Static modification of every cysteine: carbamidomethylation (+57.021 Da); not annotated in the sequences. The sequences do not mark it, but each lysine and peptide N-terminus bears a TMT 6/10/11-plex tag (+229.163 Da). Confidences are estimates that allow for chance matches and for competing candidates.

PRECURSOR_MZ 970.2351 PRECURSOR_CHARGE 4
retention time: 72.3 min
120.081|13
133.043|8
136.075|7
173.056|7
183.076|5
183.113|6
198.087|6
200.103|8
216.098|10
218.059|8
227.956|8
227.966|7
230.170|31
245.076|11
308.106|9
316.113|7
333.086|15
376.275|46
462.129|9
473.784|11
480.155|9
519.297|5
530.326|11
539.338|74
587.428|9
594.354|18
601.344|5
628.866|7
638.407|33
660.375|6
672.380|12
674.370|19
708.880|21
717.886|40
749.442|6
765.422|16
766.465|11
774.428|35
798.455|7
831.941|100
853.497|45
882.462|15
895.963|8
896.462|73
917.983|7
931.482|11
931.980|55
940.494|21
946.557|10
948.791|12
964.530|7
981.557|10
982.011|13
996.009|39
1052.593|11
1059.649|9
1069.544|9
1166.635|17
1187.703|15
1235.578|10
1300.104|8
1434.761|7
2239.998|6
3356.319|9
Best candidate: KTEELQCSIDEAQFCGDELNAQSQVYK (0.99)
Modifications: only the fixed ones | Molecular formula: C157[13C]12H268N39[15N]3O57S2 | Precursor error: -0.1 ppm | Share of listed intensity explained: 85% | Bond coverage: 22 of 26 | Protein: Restin homolog (CLIP-190, Q9VJE5) | Position in protein: 425-451 | Organism: Drosophila melanogaster | Residues the ladder does not order: T2-E4, C15-D17
Fragment ions:
120.081|13 imm(F)
133.043|8 imm(C(cam))
136.075|7 imm(Y)
173.056|7 int(GD)
183.076|5 ?
183.113|6 ?
198.087|6 int(QS-H2O)
200.103|8 int(AQ)
216.098|10 int(QS)
218.059|8 int(CG)
227.956|8 ?
227.966|7 ?
230.170|31 intact tag
245.076|11 int(DE)
308.106|9 int(FC)
316.113|7 int(DEA)
333.086|15 int(CGD)
376.275|46 y1
462.129|9 int(CGDE)
473.784|11 b4^2
480.155|9 int(FCGD)
519.297|5 ?
530.326|11 b5^2
539.338|74 y2
587.428|9 b1
594.354|18 b6^2
601.344|5 ?
628.866|7 ?
638.407|33 y3
660.375|6 ?
672.380|12 ?
674.370|19 b7^2
708.880|21 b8-H2O^2
717.886|40 b8^2
749.442|6 y4-NH3
765.422|16 b9-H2O^2
766.465|11 y4
774.428|35 b9^2
798.455|7 ?
831.941|100 b10^2
853.497|45 y5
882.462|15 ?
895.963|8 ?
896.462|73 b11^2
917.983|7 ?
931.482|11 ?
931.980|55 b12^2
940.494|21 ?
946.557|10 b4
948.791|12 ?
964.530|7 y6-NH3
981.557|10 y6
982.011|13 ?
996.009|39 b13^2
1052.593|11 y7
1059.649|9 b5
1069.544|9 b14^2
1166.635|17 y8
1187.703|15 b6
1235.578|10 b17^2
1300.104|8 b18^2
1434.761|7 b8
2239.998|6 ?
3356.319|9 ?

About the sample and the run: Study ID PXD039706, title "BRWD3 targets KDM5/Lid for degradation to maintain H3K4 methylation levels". The sample is from Drosophila melanogaster. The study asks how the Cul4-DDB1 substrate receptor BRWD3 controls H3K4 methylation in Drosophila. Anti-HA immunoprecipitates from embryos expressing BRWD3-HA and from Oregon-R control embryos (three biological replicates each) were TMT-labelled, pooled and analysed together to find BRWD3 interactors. The sample was digested using trypsin. Setup: Orbitrap Fusion, HCD.